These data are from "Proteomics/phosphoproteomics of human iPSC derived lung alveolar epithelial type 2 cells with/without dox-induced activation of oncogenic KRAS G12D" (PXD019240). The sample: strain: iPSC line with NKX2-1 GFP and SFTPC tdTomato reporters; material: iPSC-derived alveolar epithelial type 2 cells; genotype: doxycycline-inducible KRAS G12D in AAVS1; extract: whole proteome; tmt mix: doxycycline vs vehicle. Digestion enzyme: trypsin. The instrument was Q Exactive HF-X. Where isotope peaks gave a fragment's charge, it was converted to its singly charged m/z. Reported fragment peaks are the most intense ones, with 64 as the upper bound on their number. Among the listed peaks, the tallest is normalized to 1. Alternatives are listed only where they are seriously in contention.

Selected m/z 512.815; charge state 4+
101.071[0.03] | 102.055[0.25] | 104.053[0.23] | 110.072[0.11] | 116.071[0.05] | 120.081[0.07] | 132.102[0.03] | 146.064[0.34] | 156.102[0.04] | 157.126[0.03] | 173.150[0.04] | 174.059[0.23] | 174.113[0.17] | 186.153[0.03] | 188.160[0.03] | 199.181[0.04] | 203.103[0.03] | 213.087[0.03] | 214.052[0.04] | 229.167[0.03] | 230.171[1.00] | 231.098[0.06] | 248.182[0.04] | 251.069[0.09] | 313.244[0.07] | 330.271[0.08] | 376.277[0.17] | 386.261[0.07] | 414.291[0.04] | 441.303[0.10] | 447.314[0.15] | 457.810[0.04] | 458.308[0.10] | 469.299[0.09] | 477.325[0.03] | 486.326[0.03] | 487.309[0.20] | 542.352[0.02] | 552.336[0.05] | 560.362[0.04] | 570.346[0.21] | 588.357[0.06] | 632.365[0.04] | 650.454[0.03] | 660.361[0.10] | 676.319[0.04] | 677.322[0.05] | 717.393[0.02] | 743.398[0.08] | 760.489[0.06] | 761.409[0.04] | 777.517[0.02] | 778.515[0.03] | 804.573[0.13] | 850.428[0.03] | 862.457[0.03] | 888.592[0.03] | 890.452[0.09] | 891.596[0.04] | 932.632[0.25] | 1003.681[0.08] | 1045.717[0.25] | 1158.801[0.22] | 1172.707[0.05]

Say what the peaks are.
| m/z | ion |
|---|---|
| 376.28 | y1 |
| 447.31 | y2 |
| 804.57 | y3 |
| 932.63 | y4 |
| 1045.72 | y5 |
| 1158.80 | y6 |
| 174.06 | b1 |
| 660.36 | b3 |
| 761.41 | b4 |
| 890.45 | b5 |
| 458.31 | y4-NH3 2+ |
| 743.40 | b4-H2O |
| 146.06 | a1 |
| 632.37 | a3 |
| 862.46 | a5 |
| 570.35 | internal-EK[+229.1629]T-H2O |
| 588.36 | internal-EK[+229.1629]T |
| 101.07 | imm(Q) |
| 102.06 | imm(E) |
| 104.05 | imm(M) |
| 230.17 | intact tag |

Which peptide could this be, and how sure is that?
[+42.0106]-MEK[+229.1629]TELIQK[+229.1629]AK[+229.1629] (confident, 99%)

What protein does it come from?
14-3-3 protein theta (YWHAQ, P27348), residues 1 to 11.

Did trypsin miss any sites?
The chain stayed uncut after K3 and K9, which makes 2.

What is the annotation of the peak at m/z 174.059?
Ion: b1. m/z: 174.059. Corresponds to the first residue (M), charge 1+.

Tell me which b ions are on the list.
b1, b3, b4 and b5.